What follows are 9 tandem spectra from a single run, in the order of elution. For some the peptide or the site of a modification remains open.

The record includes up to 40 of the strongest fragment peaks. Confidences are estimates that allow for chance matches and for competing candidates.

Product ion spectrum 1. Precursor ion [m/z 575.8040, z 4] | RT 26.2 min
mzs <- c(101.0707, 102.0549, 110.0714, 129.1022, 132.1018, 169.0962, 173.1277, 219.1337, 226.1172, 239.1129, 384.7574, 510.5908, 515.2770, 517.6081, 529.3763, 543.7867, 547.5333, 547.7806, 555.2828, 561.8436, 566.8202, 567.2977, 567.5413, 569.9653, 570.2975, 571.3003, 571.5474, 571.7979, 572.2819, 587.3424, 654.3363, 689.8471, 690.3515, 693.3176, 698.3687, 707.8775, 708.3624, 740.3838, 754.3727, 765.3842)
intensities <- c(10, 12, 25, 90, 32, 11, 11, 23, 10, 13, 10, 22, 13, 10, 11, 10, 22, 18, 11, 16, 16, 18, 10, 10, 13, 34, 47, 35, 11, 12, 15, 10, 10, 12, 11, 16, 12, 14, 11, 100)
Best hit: ERDLQTRDEQNEEKKRLL
Match probability: 60%
Observed mass: 2299.187 Da
Identified fragments:
- y1, 132.1018
- y4, 529.3763
- b9++, 572.2819
- b11++, 693.3176
- y6-H2O++, 384.7574
- a1, 102.0549
- p-H2O++++, 571.3003
- p-NH3++++, 571.5474
- imm Q, 101.0707
- p-NH3++++ isotope, 571.7979

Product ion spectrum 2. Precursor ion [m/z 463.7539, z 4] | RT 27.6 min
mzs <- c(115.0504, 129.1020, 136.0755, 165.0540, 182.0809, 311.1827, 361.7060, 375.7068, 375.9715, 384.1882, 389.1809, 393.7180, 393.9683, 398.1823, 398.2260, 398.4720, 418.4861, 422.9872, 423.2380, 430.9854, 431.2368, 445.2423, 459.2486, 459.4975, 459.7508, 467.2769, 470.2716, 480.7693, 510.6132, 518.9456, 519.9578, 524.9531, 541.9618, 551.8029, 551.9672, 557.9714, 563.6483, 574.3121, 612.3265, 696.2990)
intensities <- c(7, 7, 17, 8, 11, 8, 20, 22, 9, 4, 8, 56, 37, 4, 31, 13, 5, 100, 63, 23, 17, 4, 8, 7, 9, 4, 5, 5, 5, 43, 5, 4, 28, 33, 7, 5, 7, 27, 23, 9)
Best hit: GGPPRREPLPSRRDVY
Match probability: 90%
Chemical formula: C80H130N28O23; Share of listed intensity explained: 18%; Cleavages seen: 5 of 15; Observed mass: 1850.986 Da
Identified fragments:
- y1, 182.0809
- y9++, 551.8029
- b2, 115.0504
- b6++, 311.1827
- b7++, 375.7068
- b9++, 480.7693
- p-H2O++++, 459.2486
- p-NH3++++, 459.4975
- imm Y, 136.0755
- p-NH3++++ isotope, 459.7508

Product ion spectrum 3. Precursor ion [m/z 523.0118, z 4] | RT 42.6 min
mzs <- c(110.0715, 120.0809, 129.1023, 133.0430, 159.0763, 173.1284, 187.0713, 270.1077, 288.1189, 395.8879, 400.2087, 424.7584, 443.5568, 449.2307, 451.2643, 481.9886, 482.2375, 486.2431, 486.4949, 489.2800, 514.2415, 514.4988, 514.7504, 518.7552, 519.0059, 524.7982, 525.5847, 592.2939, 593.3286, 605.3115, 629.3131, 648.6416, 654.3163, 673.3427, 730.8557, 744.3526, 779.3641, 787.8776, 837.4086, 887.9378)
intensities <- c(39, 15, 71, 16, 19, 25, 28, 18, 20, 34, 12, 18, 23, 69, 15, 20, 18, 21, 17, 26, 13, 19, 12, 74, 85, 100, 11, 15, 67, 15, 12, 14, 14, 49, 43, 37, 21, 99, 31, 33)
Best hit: KGETVNDC[Carbamidomethyl]HAEIISRRGF
Match probability: 99%
Chemical formula: C87H141N29O29S; Share of listed intensity explained: 77%; Cleavages seen: 10 of 17; Protein: Double-stranded RNA-specific adenosine deaminase (ADAR, P55265); Observed mass: 2088.018 Da
Identified fragments:
- y7++, 424.7584
- y8++, 489.2800
- y9++, 524.7982
- y10++, 593.3286
- y10+++, 395.8879
- y11++, 673.3427
- y11+++, 449.2307
- y12++, 730.8557
- y13++, 787.8776
- y13+++, 525.5847
- y14++, 837.4086
- y15++, 887.9378
- y15+++, 592.2939
- y17+++, 654.3163
- b7, 744.3526
- y5-NH3, 605.3115
- y13-NH3++, 779.3641
- p-NH3++++, 518.7552
- internal GE-CO, 159.0763
- internal GE, 187.0713
- internal GET-H2O, 270.1077
- internal GET, 288.1189
- imm H, 110.0715
- imm F, 120.0809
- imm C(cam), 133.0430
- p-NH3++++ isotope, 519.0059

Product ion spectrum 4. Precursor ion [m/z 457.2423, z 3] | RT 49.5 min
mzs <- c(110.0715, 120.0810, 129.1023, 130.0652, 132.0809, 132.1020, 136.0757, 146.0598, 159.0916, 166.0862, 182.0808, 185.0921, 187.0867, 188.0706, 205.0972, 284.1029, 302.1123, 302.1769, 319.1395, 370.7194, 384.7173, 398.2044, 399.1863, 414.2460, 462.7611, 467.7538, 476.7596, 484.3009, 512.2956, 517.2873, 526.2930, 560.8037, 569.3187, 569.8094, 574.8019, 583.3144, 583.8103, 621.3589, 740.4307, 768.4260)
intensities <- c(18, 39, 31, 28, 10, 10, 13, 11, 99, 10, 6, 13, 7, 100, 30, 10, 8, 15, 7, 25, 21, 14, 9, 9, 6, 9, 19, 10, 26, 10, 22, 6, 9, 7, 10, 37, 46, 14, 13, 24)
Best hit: AQRKHFPSVNW
Match probability: 99%
Chemical formula: C63H92N20O15; Share of listed intensity explained: 54%; Cleavages seen: 6 of 10; Protein: V-type proton ATPase catalytic subunit A (ATP6V1A, P38606); Observed mass: 1368.705 Da
Identified fragments:
- y1, 205.0972
- y2, 319.1395
- b4, 484.3009
- b5, 621.3589
- b6, 768.4260
- b6++, 384.7173
- b8++, 476.7596
- b9++, 526.2930
- b10++, 583.3144
- y1-H2O, 187.0867
- y2-NH3, 302.1123
- b5-H2O++, 302.1769
- b8-H2O++, 467.7538
- b9-H2O++, 517.2873
- b10-NH3++, 574.8019
- a6, 740.4307
- internal PS, 185.0921
- internal PSVN, 398.2044
- imm H, 110.0715
- imm F, 120.0810
- imm W, 159.0916

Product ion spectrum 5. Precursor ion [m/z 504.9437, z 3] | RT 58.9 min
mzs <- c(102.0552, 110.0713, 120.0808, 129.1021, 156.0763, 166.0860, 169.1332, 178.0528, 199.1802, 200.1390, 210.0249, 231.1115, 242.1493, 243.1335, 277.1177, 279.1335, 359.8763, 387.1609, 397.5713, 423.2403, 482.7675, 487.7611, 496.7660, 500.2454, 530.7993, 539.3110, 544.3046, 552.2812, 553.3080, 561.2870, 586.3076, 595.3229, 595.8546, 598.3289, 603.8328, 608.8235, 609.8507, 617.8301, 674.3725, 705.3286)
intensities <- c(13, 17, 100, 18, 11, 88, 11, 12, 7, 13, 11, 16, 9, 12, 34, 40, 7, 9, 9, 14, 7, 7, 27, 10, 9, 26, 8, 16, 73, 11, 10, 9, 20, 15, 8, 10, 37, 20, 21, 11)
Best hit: AQRLEKHELIEF
Match probability: 90%
Chemical formula: C68H109N19O20; Share of listed intensity explained: 58%; Cleavages seen: 5 of 11; Protein: Clathrin heavy chain 1 (CLTC, Q00610); Observed mass: 1511.809 Da
Identified fragments:
- y1, 166.0860
- b5, 598.3289
- b8++, 496.7660
- b9++, 553.3080
- b10++, 609.8507
- b11++, 674.3725
- y2-H2O, 277.1177
- b7-H2O++, 423.2403
- b8-H2O++, 487.7611
- b9-H2O++, 544.3046
- internal LE, 243.1335
- imm E, 102.0552
- imm H, 110.0713
- imm F, 120.0808

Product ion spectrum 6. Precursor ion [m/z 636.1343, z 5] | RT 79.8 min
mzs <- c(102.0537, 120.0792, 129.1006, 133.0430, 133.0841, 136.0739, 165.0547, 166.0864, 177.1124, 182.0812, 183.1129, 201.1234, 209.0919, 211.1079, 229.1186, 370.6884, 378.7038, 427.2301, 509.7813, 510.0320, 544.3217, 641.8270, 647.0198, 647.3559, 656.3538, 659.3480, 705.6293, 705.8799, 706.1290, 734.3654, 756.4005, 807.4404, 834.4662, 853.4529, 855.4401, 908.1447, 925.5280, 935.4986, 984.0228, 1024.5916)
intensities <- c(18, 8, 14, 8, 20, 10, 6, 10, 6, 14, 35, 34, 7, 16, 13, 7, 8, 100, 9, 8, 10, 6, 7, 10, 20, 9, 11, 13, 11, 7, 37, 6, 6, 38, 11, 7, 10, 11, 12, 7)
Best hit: EVEPSDTIENVKAKIQDKEGIPPDQQRL
Match probability: 60%
Observed mass: 3175.635 Da
Identified fragments:
- y4, 544.3217
- y5, 659.3480
- y6, 756.4005
- y6++, 378.7038
- y7, 853.4529
- y7++, 427.2301
- y24+++, 908.1447
- b2, 229.1186
- b2-H2O, 211.1079
- a1, 102.0537
- a2, 201.1234

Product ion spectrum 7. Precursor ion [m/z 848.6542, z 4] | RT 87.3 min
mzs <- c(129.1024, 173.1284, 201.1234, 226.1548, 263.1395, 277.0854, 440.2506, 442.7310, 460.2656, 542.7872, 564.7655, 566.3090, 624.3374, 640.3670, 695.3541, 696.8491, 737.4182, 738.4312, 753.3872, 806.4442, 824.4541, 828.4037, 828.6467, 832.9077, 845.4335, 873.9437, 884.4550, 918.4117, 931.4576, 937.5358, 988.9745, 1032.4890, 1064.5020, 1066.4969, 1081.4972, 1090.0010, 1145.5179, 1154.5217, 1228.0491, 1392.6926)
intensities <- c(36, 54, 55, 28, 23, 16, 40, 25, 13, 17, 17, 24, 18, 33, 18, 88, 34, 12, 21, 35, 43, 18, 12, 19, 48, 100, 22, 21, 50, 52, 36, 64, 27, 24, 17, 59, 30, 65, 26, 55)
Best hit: LSPKVDPSLM[Oxidation]EDSDDGPSLPTKQNEEFRPF
Match probability: 99%
Chemical formula: C147H227N37O53S; Share of listed intensity explained: 87%; Cleavages seen: 18 of 29; Protein: Protein RER1 (RER1, O15258); Observed mass: 3390.588 Da
Identified fragments:
- y2, 263.1395
- y4, 566.3090
- y5, 695.3541
- y8, 1066.4969
- y11, 1392.6926
- y11++, 696.8491
- y12++, 753.3872
- y14++, 845.4335
- y15++, 873.9437
- y16++, 931.4576
- y17++, 988.9745
- y18++, 1032.4890
- y19++, 1090.0010
- y20++, 1154.5217
- y21++, 1228.0491
- y28+++, 1064.5020
- b2, 201.1234
- b6, 640.3670
- b7, 737.4182
- b8, 824.4541
- b9, 937.5358
- b10++, 542.7872
- y19-NH3++, 1081.4972
- y20-H2O++, 1145.5179
- b8-H2O, 806.4442
- b9-H2O++, 460.2656
- a2, 173.1284
- internal PK, 226.1548
- internal M[Oxidation]E, 277.0854
- internal PKVD, 440.2506
- internal PKVDPS, 624.3374

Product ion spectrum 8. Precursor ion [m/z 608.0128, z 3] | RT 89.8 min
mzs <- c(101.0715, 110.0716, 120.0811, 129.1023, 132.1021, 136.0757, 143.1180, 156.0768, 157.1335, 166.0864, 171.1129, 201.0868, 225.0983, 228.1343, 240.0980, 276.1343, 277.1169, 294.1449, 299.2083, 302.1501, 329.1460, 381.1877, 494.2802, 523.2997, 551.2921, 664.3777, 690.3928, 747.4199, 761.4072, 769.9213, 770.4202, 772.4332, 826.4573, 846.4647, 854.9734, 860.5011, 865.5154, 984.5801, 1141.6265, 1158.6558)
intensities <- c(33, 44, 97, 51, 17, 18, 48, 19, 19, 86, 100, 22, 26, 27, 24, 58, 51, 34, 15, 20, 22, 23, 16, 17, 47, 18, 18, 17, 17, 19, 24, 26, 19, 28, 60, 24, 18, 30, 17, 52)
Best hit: IGLGVSHPVLKQVAEQF
Match probability: 90%
Chemical formula: C84H136N22O23; Share of listed intensity explained: 72%; Cleavages seen: 7 of 16; Protein: Cytochrome b-c1 complex subunit 2, mitochondrial (UQCRC2, P22695); Observed mass: 1821.017 Da
Identified fragments:
- y1, 166.0864
- y2, 294.1449
- y10, 1158.6558
- y14++, 769.9213
- y15++, 826.4573
- y16++, 854.9734
- b2, 171.1129
- b7, 664.3777
- b9, 860.5011
- y2-H2O, 276.1343
- y2-NH3, 277.1169
- y10-NH3, 1141.6265
- y14-NH3++, 761.4072
- y16-NH3++, 846.4647
- a2, 143.1180
- internal AE, 201.0868
- internal SH, 225.0983
- internal QV, 228.1343
- internal AEQ, 329.1460
- internal GVSH, 381.1877
- imm Q, 101.0715
- imm H, 110.0716
- imm F, 120.0811
- y14++ isotope, 770.4202

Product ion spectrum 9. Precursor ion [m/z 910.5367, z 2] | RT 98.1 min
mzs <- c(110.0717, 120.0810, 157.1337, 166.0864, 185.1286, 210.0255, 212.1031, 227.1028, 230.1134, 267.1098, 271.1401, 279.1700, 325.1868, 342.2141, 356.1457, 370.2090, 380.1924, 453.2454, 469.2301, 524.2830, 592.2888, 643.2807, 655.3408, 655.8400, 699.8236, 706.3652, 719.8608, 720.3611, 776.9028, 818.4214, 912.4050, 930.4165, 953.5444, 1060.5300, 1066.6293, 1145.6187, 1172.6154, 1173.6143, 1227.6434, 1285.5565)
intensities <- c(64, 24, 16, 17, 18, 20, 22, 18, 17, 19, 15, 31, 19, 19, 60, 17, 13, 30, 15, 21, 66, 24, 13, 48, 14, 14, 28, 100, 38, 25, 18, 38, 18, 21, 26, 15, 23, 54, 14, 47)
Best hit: LGGVTIAQGGVLPNIQAVL
Match probability: 60%
Observed mass: 1819.059 Da
Identified fragments:
- b11, 953.5444
- b12, 1066.6293
Another precursor seems to contribute: VGNVDGADTTPEELAALF, 2+, precursor 909.94. Ions: y1 166.0864, b3 271.1401, y2 279.1700, b4 370.2090, b10 930.4165, b13 1285.5565

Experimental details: The sample was taken from Homo sapiens. Sample details: material: prefrontal cortex, sarkosyl-insoluble filament extract; clinical group: FTLD-TDP type C; extract: sarkosyl-insoluble, chymotrypsin digest; fraction: 3. enzyme=chymotrypsin. Acquired on Q Exactive Plus with HCD.